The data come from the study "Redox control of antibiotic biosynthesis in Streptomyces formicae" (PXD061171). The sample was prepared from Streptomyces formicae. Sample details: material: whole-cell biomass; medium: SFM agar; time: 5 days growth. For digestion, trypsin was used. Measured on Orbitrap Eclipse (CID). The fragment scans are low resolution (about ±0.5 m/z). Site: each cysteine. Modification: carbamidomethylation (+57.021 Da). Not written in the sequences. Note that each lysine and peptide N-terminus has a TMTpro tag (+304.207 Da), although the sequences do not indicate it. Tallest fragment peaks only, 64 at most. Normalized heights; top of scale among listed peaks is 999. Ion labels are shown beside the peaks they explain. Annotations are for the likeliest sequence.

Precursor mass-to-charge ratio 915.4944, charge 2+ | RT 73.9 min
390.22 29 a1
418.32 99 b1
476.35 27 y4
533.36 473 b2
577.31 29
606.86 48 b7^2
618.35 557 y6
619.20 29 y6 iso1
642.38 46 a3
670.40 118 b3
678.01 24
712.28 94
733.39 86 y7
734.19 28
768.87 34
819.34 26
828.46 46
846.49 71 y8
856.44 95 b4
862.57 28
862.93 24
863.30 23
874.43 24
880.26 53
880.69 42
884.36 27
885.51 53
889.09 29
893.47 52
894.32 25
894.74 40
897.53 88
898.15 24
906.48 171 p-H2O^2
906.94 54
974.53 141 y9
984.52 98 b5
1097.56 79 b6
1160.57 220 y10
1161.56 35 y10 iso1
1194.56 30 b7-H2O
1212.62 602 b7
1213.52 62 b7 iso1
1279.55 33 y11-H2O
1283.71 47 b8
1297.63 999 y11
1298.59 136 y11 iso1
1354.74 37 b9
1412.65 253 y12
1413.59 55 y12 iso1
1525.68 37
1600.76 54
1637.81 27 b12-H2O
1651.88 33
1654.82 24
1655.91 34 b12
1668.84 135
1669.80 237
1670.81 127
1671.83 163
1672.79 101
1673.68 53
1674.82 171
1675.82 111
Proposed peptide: LDHWQIDAASITR
Estimated confidence: very strong
Also possible: none
Modified residues: only the fixed ones
Calculated monoisotopic mass: 1828.9756 Da
Error: -0.8 ppm
Intensity explained: 69%
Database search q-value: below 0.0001
Source protein: Desferrioxamine E biosynthesis protein DesD, Siderophore synthetase superfamily, group C, Siderophore synthetase component, ligase (KY5_2924, A0A291Q8I5)
Organism: Streptomyces formicae
Order not shown by the fragments: S10-T12